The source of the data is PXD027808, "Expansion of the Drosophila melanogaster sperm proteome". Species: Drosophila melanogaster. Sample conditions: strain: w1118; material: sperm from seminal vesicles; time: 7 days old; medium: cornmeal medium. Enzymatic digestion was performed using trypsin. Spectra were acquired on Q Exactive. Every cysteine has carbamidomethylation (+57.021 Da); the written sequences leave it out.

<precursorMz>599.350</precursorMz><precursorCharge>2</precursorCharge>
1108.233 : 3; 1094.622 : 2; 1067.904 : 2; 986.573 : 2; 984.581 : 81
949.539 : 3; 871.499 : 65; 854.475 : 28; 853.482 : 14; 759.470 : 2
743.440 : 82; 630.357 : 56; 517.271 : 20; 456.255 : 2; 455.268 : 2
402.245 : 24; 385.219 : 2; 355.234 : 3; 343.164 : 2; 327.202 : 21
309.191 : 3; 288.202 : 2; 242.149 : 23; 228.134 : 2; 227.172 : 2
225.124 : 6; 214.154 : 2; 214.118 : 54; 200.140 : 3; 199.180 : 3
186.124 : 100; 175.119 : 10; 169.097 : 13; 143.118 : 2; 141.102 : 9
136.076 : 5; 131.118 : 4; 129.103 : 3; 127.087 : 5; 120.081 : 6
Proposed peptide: NVLQIIDNLR
Reliability: confident, 99%
Not ruled out: n/a
Modifications: none
Formula: C52H92N16O16
Monoisotopic mass: 1196.6877 Da
Intensity explained: 88%
Bond coverage: 8 of 9
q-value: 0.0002
Neutral mass: 1196.685 Da
Peak assignments: a(2) at 186.124, y(6) at 743.440, y(8) at 984.581, y(7) at 871.499, y(5) at 630.357, b(2) at 214.118, y(7)-NH3 at 854.475, y(3) at 402.245, internal LQ at 242.149, b(3) at 327.202, y(4) at 517.271, y(7)-H2O at 853.482, y(1) at 175.119, internal NL-CO at 200.140, internal LQI at 355.234, b(3)-H2O at 309.191, internal LQ-CO at 214.154, y(2) at 288.202, y(3)-NH3 at 385.219, internal NL at 228.134